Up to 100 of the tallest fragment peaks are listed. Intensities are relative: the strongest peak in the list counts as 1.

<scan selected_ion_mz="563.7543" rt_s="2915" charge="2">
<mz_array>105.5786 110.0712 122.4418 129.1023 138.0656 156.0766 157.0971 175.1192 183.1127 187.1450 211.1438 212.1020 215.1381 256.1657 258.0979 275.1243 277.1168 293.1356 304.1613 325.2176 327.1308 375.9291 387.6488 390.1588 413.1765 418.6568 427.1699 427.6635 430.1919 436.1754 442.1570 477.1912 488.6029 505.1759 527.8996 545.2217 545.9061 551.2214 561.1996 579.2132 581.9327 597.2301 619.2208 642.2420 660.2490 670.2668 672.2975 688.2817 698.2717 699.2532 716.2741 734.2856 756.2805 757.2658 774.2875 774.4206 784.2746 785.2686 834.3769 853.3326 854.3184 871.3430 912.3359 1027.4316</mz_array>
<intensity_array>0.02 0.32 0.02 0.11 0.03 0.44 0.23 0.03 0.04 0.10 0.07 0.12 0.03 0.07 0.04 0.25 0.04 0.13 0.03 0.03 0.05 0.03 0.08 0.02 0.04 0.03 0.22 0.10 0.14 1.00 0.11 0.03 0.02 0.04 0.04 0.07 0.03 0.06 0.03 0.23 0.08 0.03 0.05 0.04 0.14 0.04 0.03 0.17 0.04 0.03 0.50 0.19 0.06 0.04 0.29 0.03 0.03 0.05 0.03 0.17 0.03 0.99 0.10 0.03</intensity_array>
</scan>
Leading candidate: VGVPNDDHHH, confident
Theoretical neutral mass: 1125.4952 Da | Error: -1.0 ppm | Bond coverage: 9 of 9 | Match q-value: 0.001 | Species: Saccharomyces cerevisiae | Peptide ends: one end was not made by the enzyme | Residues the ladder does not order: none
Matched peaks: y1 = 156.0766 | y2 = 293.1356 | y3 = 430.1919 | y4 = 545.2217 | y5 = 660.2490 | y6 = 774.2875 | y6++ = 387.6488 | y7 = 871.3430 | y7++ = 436.1754 | y9 = 1027.4316 | b2 = 157.0971 | b3 = 256.1657 | b8 = 834.3769 | y1-H2O = 138.0656 | y2-H2O = 275.1243 | y5-H2O = 642.2420 | y6-H2O = 756.2805 | y6-NH3 = 757.2658 | y7-H2O = 853.3326 | y7-NH3 = 854.3184 | y7-H2O++ = 427.1699 | y7-NH3++ = 427.6635 | y8-NH3++ = 477.1912 | a2 = 129.1023 | int(PN) = 212.1020 | int(PND) = 327.1308 | int(PNDD) = 442.1570 | int(DDHH) = 505.1759 | int(PNDDH) = 579.2132 | int(PNDDHH) = 716.2741 | Imm-H = 110.0712

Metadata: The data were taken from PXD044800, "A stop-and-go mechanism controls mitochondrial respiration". The biological material was derived from Saccharomyces cerevisiae. Recorded for this sample: material: mitochondria. Enzyme used for proteolysis: trypsin. Spectrometer: Orbitrap Exploris 480.